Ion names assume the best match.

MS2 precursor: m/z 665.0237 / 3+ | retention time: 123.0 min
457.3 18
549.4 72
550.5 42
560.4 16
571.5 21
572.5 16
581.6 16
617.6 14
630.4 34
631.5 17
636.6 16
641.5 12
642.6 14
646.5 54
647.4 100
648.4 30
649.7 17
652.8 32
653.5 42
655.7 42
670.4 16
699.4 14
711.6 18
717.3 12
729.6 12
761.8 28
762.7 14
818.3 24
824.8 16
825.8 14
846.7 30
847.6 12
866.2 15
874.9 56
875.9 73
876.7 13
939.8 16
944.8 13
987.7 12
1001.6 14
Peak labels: 875.9 y16++, 761.8 y14++, 711.6 y13++, 560.4 y4, 1001.6 y9, 717.3 b14++, 641.5 y5-H2O
ID: NQDITVHLAGGDLVINWK
Assignment confidence: 90%
Lower-ranked matches: n/a
Bonds covered: 5 of 17 | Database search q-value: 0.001 | From protein: Diaminopimelate epimerase (dapF, O32114) | Position in protein: 246-263 | Protein's organism: Bacillus subtilis | Order not shown by the fragments: N1-Q2, D3-I4, V6-A9, G10-V14, I15-K18

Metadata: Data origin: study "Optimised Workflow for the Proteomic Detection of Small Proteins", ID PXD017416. Species: Bacillus subtilis subsp. subtilis str. 168. Conditions of this sample: strain: 168 trp+; material: cells; extract: trypsin digest; method: LTQ Orbitrap Elite, CID. Cleaved with trypsin. Dissociation method: CID. Fragments were measured at unit resolution, so match them within 0.5 m/z.